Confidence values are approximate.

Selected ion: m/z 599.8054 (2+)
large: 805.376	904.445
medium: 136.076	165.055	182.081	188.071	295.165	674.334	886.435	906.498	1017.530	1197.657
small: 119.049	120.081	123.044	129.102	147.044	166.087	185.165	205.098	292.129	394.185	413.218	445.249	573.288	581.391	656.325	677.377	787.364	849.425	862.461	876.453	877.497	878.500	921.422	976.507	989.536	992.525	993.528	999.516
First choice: KTDDLTMVLY (high, 99%)
PTMs: none
Theoretical neutral mass: 1197.5951 Da
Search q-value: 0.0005
Protein match: Intermembrane lipid transfer protein VPS13A (VPS13A, Q96RL7)
Taxon: Homo sapiens
Order taken from the database: K1-L5
Matched peaks: imm Y at 136.08 | y1 at 182.08 | y2 at 295.17 | b7-H2O++ at 394.19 | internal LTMV at 445.25 | b5 at 573.29 | b6-H2O at 656.33 | b6 at 674.33 | b7-H2O at 787.36 | b7 at 805.38 | a8 at 876.45 | b8-H2O at 886.44 | b8 at 904.45 | a9 at 989.54 | b9-H2O at 999.52 | b9 at 1017.53

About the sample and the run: Source species: Homo sapiens. Conditions of this sample: material: primary tumor tissue (colon); clinical group: colorectal adenocarcinoma; extract: HLA class I peptides (W6/32 immunoprecipitation). Keep in mind that nobody digested this sample with a protease before measuring it. The instrument was Orbitrap Ascend.